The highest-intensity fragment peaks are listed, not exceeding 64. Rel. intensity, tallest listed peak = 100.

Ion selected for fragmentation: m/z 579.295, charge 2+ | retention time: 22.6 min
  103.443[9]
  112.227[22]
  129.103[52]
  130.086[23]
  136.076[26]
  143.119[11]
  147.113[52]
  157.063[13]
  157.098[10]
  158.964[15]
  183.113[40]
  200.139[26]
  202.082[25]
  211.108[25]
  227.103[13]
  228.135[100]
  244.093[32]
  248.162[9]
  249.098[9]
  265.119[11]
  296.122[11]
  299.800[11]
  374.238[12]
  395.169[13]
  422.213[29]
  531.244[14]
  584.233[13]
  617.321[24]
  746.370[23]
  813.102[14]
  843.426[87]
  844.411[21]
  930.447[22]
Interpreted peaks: 129.10 -> y1-H2O | 130.09 -> y1-NH3 | 147.11 -> y1 | 200.14 -> a2 | 202.08 -> internal NS | 211.11 -> b2-NH3 | 227.10 -> internal PE | 228.14 -> b2 | 244.09 -> internal EN | 374.24 -> y3 | 422.21 -> y7++ | 584.23 -> internal PENEN | 617.32 -> y5 | 746.37 -> y6 | 843.43 -> y7 | 930.45 -> y8
Possible sequences:
1. INSPENENLK, firm
Elemental formula: C48H80N14O19
Bond coverage: 6 of 9
Protein: Permease (TPE_0579, S5ZSL6)
Protein positions: 112-121

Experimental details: Sample details: organism: Treponema pedis; material: cell pellet. Proteins were cut into peptides with trypsin. The peptides were measured on Q Exactive.